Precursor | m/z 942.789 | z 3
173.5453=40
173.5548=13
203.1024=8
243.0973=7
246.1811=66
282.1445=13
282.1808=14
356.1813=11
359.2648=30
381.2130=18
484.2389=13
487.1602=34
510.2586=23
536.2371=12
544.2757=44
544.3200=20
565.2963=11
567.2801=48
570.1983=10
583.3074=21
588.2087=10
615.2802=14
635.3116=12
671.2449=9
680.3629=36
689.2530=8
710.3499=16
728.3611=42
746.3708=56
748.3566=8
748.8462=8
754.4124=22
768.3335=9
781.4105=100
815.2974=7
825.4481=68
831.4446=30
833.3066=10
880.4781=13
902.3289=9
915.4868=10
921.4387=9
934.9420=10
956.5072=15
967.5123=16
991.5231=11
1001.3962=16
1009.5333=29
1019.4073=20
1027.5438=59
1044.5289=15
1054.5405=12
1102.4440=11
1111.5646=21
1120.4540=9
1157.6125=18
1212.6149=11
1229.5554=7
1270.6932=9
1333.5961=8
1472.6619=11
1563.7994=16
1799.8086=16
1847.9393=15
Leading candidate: TTPPSVYPLAPGC[Carbamidomethyl]GDTTGSSVTLGC[Trioxidation]LVK
ID confidence: good
Chemical formula: C120H196N30O44S2; Theoretical neutral mass: 2825.3463 Da; Observed mass: 2825.345 Da; Order taken from the database: P3-S5, P8-L9, P11-T16, V27-K28
Assignments: 781.41 y7 | 246.18 y2 | 1027.54 b10 | 746.37 b7 | 567.28 y5 | 544.28 int PPSVY | 728.36 b7-H2O | 680.36 y6 | 487.16 int PGC[Carbamidomethyl]GD | 359.26 y3 | 1009.53 b10-H2O | 510.26 y4 | 1111.56 y11 | 583.31 b6 | 381.21 int PPSV | 1799.81 y18 | 967.51 y9 | 956.51 b9 | 282.18 int PLA | 282.14 b3-H2O | 484.24 b5 | 880.48 y8 | 1054.54 y10 | 565.30 b6-H2O | 1212.61 y12 | 588.21 int PGC[Carbamidomethyl]GDT | 203.10 b2

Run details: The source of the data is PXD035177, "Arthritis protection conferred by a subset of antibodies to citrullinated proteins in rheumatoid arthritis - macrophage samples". The sample was taken from Mus musculus. Sample details: material: macrophage protein extract; treatment: LPS stimulation overnight; dose: 500 ng/ml LPS; extract: immunoprecipitation with biotinylated monoclonal antibody. Digestion enzyme: trypsin. Recorded with HCD fragmentation (instrument: Orbitrap Fusion Lumos).